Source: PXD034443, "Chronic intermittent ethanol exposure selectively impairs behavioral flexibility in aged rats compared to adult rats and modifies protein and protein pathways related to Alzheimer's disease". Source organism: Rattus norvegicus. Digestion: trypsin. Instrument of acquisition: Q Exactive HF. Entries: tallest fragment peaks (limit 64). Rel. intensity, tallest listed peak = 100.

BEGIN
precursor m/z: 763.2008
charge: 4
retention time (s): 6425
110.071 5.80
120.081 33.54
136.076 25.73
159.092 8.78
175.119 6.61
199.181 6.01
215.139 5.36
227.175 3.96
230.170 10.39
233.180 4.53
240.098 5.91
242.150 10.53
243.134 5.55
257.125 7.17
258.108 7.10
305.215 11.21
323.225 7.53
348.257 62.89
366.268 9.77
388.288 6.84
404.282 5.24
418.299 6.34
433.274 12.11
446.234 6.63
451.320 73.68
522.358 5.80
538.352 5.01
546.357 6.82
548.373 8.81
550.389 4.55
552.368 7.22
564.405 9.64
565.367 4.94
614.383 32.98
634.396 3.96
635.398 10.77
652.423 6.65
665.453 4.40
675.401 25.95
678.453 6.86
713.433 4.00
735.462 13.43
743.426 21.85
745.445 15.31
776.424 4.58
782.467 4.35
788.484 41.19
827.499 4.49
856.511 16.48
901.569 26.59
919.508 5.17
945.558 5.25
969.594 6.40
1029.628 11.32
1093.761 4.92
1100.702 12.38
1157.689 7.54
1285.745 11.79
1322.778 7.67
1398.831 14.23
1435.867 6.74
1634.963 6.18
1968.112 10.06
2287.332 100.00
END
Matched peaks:
- y(1)+ +K(tmtpro), 451.320
- y(2)+ +Y, 614.383
- y(3)+ +E, 743.426
- y(4)+ +L, 856.511
- y(5)+ +L, 969.594
- b(1)+ +(tmtpro)-Q, 433.274
- b(2)+ +L, 546.357
- b(3)+ +E, 675.401
- b(4)+ +I, 788.484
- b(5)+ +L, 901.569
- b(6)+ +Q, 1029.628
- b(7)+ +Q, 1157.689
- b(8)+ +Q, 1285.745
- b(9)+ +L, 1398.831
- b(14)+, 1968.112
- int(IL-CO), 199.181
- int(LE-CO), 215.139
- int(IL), 227.175
- int(QE-H2O), 240.098
- int(LQ), 242.150
- int(LE), 243.134
- int(QQ), 257.125
- int(QE), 258.108
- Y immonium, 136.076
- intact tag, 305.215
Leading candidate: (tmtpro)-QLEILQQQLLQEQALLLEYK(tmtpro) [almost certain]
Modified residues: a TMTpro tag on the N-terminus and a TMTpro tag on K20
Molecular formula: C127[13C]14H235N29[15N]4O40
Calculated mass: 3048.7720 Da
Cleavages seen: 15 of 19
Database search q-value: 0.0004
Taxon: Rattus norvegicus
Neutral mass: 3048.774 Da